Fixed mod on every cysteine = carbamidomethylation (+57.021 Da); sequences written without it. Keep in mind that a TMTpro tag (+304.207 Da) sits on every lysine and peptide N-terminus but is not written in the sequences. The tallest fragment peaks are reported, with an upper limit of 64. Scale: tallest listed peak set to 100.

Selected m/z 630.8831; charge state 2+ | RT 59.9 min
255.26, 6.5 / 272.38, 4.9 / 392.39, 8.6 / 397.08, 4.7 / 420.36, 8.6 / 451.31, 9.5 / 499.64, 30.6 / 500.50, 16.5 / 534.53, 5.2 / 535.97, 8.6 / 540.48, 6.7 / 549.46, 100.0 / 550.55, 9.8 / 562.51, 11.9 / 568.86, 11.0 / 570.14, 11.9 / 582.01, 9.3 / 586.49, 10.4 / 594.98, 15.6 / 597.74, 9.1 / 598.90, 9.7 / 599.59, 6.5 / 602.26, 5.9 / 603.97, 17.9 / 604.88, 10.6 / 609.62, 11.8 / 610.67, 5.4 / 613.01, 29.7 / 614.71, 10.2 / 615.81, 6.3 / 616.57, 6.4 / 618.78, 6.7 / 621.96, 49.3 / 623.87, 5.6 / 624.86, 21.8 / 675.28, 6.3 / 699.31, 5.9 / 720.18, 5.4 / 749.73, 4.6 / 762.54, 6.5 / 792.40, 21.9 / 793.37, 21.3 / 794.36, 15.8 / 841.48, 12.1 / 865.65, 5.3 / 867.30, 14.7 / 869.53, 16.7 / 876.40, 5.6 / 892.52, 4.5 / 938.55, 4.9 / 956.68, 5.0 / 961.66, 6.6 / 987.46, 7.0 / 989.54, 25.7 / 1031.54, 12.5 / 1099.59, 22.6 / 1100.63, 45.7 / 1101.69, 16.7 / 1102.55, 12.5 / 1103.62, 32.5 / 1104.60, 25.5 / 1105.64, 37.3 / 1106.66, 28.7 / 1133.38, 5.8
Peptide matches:
1. SGLLSGGLPR, 0.99
Modified residues: only the fixed ones
Mass error: -0.5 ppm
Share of listed intensity explained: 21%
Bond coverage: 6 of 9
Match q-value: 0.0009
From protein: Beta-1,4-galactosyltransferase 7 (B4GALT7, Q9UBV7)
Position in protein: 18-27
Protein's organism: Homo sapiens
Precursor neutral mass: 1259.752 Da
Annotated peaks: [(272.38, "y2 +PR"), (499.64, "y5 +GGL"), (586.49, "y6 +S"), (699.31, "y7 +L"), (869.53, "y9 +GL"), (392.39, "b1 +S"), (562.51, "b3 +GL"), (675.28, "b4 +L"), (762.54, "b5 +S"), (876.40, "b7 +GG"), (989.54, "b8 +L"), (255.26, "y2-NH3"), (534.53, "a3"), (961.66, "a8"), (621.96, "precursor-H2O++")]

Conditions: organism=Homo sapiens. Experimental condition: material: cultured cells; health: pancreatic ductal adenocarcinoma (KRAS mutant); extract: total peptides (global proteome); multiplexed conditions: SCH772984 1 uM vs vehicle (DMSO), 1 h and 24 h; fraction: 15. Peptides were generated by digestion with trypsin. Data were collected with CID fragmentation on Orbitrap Fusion Lumos. Fragments were measured at unit resolution, so match them within 0.5 m/z.